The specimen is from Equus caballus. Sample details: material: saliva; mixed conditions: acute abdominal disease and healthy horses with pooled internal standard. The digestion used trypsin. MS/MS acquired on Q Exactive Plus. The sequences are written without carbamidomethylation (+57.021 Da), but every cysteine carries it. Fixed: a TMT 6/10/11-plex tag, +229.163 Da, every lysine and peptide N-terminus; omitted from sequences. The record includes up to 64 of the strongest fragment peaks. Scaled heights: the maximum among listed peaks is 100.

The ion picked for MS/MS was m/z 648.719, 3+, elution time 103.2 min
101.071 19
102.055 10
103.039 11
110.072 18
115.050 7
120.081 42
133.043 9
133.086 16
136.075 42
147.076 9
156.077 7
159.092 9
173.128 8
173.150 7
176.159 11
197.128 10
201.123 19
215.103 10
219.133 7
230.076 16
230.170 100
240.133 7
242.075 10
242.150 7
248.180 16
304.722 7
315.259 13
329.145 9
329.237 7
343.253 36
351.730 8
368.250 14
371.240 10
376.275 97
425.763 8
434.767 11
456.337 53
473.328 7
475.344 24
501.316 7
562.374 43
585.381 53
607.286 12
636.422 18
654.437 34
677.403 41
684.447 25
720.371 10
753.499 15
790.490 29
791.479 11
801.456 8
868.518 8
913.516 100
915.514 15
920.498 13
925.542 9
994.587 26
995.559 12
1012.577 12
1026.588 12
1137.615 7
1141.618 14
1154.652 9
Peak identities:
mz,ion
913.52,b7
230.17,cleaved tag
376.28,y1
585.38,b3
456.34,b2
562.37,y3
677.40,y4
343.25,b1
790.49,y5
684.45,b4
475.34,y2
101.07,imm Q
230.08,internal GGD
315.26,a1
1026.59,b8
102.06,imm E
329.15,internal VGGD
1154.65,b9
801.46,y13^2
115.05,internal GG
242.15,internal LQ
Ranking:
  LLEVGGDLQLDSVK (99%)
Elemental formula: C81[13C]8H152N18[15N]2O27; Share of listed intensity explained: 56%; Bond coverage: 11 of 13; Source protein: Galectin (LOC100066370, A0A9L0SWE1); Observed mass: 1943.135 Da; Order not fixed by the main ion series: G5-D7